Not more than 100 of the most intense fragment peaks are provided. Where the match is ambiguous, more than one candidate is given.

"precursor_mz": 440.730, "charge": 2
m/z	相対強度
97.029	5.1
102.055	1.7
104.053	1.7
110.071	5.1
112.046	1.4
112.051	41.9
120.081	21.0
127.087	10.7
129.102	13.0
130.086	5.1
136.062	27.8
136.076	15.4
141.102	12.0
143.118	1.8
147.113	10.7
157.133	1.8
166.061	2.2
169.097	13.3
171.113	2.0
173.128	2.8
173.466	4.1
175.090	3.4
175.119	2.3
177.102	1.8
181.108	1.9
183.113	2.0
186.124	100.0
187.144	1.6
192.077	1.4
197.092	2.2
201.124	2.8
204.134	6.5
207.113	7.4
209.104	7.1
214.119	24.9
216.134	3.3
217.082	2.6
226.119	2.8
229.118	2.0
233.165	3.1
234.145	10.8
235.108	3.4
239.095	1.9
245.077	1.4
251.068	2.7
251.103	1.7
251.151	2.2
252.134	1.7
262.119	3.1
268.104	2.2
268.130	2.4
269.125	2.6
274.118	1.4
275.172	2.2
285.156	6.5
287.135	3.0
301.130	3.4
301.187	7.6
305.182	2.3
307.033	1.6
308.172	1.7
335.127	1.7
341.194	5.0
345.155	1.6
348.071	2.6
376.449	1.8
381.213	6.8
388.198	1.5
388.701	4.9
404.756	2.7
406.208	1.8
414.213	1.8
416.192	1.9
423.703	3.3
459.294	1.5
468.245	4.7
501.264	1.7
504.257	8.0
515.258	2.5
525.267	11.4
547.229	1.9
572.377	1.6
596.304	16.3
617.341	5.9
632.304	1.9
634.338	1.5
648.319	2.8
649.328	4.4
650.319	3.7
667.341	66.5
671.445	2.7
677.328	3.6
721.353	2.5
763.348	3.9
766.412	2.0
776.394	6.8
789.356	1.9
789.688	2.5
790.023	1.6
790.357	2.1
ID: NVAAGSFSK
Estimated probability: 0.99
Calculated mass: 879.4450 Da
Explained intensity: 51%
Backbone bonds with an ion: 8 of 8
Order taken from the database: none
Peak labels: 147.113 = y1 | 234.145 = y2 | 381.213 = y3 | 468.245 = y4 | 525.267 = y5 | 596.304 = y6 | 667.341 = y7 | 766.412 = y8 | 214.119 = b2 | 285.156 = b3 | 129.102 = y1-H2O | 130.086 = y1-NH3 | 216.134 = y2-H2O | 649.328 = y7-H2O | 650.319 = y7-NH3 | 197.092 = b2-NH3 | 268.130 = b3-NH3 | 186.124 = a2 | 143.118 = internal VA-CO | 171.113 = internal VA | 207.113 = internal SF-CO | 235.108 = internal SF | 287.135 = internal AAGS | 120.081 = Imm-F

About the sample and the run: Digestion of the proteins employed trypsin. The mass spectrometer used was Orbitrap Fusion, with HCD as the fragmentation method.